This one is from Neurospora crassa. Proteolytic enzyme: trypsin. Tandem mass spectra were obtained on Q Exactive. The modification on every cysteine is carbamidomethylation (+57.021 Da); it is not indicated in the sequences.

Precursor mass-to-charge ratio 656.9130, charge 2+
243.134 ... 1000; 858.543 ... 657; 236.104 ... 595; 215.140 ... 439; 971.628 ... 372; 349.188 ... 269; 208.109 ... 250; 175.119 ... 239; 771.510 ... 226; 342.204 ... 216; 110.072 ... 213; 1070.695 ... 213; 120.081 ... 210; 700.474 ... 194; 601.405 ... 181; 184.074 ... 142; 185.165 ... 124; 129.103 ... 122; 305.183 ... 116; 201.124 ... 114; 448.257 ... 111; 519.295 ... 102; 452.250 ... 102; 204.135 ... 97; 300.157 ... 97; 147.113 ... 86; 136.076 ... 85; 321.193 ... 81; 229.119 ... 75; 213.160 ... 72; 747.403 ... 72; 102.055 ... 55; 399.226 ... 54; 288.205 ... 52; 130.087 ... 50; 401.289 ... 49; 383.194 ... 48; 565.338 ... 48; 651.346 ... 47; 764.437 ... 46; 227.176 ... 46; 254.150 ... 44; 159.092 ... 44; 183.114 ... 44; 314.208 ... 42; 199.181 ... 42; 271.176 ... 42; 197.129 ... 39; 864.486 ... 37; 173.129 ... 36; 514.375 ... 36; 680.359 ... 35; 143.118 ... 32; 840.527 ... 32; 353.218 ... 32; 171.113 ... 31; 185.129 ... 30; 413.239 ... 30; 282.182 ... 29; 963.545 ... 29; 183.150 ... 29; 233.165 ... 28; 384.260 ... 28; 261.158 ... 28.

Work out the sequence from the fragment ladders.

Precursor (2+) at m/z 656.9130: neutral mass 1311.811 Da.

Take water plus a proton (19.018) as the start and read the y series from the C-terminus:
y1 175.119: +156.101 = R
y2 288.205: +113.086 = L/I
y3 401.289: +113.084 = L/I
y4 514.375: +113.086 = L/I
y5 601.405: +87.030 = S
y6 700.474: +99.069 = V
y7 771.510: +71.036 = A
y8 858.543: +87.033 = S
y9 971.628: +113.085 = L/I
y10 1070.695: +99.067 = V
Interval from the last y ion to the full peptide (MH+): 242.12 = a gap (could be E + L/I, or K + N, in either order)

b ladder (N-terminus first), start = proton (1.007):
b2 243.134: +242.127 = a gap (could be E + L/I, or K + N, in either order)
b3 342.204: +99.070 = V

From these steps alone: [242.127]VLSAVSLLLR. L = Leu or Ile.

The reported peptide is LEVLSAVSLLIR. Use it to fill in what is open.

The gap of 242.127 is LE, calculated 242.127.
Calculated mass 1311.813 Da; observed 1311.811 Da.

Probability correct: 0.99
Marked peaks: 102.055 = imm E, 143.118 = internal AV-CO, 171.113 = internal AV, 173.129 = internal LS-CO, 175.119 = y1, 183.114 = internal LS-H2O, 185.165 = internal VL-CO, 199.181 = internal LL-CO, 201.124 = internal LS, 213.160 = internal VL, 215.140 = a2, 227.176 = internal LL, 229.119 = internal EV, 243.134 = b2, 271.176 = y2-NH3, 288.205 = y2, 314.208 = a3, 342.204 = b3, 384.260 = y3-NH3, 401.289 = y3, 514.375 = y4, 601.405 = y5, 700.474 = y6, 771.510 = y7, 840.527 = y8-H2O, 858.543 = y8, 971.628 = y9, 1070.695 = y10